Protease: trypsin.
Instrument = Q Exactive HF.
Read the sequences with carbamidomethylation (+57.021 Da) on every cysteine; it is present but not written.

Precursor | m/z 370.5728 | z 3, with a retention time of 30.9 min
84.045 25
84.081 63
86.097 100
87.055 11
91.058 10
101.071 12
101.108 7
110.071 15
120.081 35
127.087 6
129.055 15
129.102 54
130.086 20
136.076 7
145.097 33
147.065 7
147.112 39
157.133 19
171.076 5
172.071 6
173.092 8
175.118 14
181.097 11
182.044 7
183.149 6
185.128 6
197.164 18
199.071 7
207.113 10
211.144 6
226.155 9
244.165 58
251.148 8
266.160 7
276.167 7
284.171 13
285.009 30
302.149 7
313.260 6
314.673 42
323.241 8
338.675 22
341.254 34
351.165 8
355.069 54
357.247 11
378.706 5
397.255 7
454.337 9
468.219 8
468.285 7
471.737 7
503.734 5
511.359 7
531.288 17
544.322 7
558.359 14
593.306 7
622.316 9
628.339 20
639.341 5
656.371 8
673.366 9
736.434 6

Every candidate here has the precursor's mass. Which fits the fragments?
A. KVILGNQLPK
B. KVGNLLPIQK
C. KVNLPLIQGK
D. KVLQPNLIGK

Answer: A
The counts of b and y ions that match are 7 for A, 1 for B, 2 for C and 3 for D.

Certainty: 99%
Interpreted peaks: 86.097 is L/I immonium, 84.081 is K-NH3 immonium, 244.165 is y2, 129.102 is y1-H2O, 147.112 is y1, 341.254 is b3, 84.045 is Q-NH3 immonium, 130.086 is y1-NH3, 101.071 is Q immonium, 87.055 is N immonium, 357.247 is y3, 226.155 is y2-H2O, 454.337 is b4, 323.241 is b3-H2O, 656.371 is y6, 511.359 is b5, 468.285 is y4-NH3, 101.108 is a1, 736.434 is b7-NH3, 313.260 is a3, 211.144 is b2-NH3, 639.341 is y6-NH3